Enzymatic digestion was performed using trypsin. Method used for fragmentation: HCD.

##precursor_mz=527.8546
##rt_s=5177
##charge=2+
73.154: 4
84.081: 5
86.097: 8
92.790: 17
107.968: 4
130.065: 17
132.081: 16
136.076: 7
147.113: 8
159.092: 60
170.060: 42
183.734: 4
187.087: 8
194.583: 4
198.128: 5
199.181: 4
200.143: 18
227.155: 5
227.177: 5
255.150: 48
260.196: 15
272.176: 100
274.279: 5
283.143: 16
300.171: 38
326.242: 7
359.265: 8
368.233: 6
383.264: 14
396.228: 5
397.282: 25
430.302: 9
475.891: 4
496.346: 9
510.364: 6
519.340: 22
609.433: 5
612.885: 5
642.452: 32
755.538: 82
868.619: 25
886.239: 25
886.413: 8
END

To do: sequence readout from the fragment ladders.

Converting the precursor at m/z 527.8546 (2+) to neutral mass gives 1053.695 Da.

Stepping through the y ions from the C-terminus, beginning from water plus a proton (19.018):
y1 147.113: +128.095 = K
y2 260.196: +113.083 = L/I
y3 359.265: +99.069 = V
y4 430.302: +71.037 = A
y6 642.452: +212.150 = possibly L/I + V (order not shown)
y7 755.538: +113.086 = L/I
y8 868.619: +113.081 = L/I
Whole peptide (MH+) minus the last y ion: 186.08 = W

Reading, N- to C-terminus: WLL[gap 212.150]AVLK (unresolved stretches are given as masses). Mass does not tell L from I, so L stands for either.

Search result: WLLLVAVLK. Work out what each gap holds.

212.150 Da is LV, whose residues add up to 212.152.
Its calculated mass is 1053.695 Da, and the precursor gives 1053.695.

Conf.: confident
Fragment annotation: 272.176 is a2, 755.538 is y7, 159.092 is Imm-W, 300.171 is b2, 642.452 is y6, 868.619 is y8, 397.282 is int(LLVA), 519.340 is prec-17^2+, 260.196 is y2, 383.264 is int(LVAV), 430.302 is y4, 359.265 is y3, 86.097 is Imm-L/I, 147.113 is y1, 326.242 is int(LLV), 84.081 is Imm-K-17, 227.177 is int(LL), 199.181 is int(LL-28)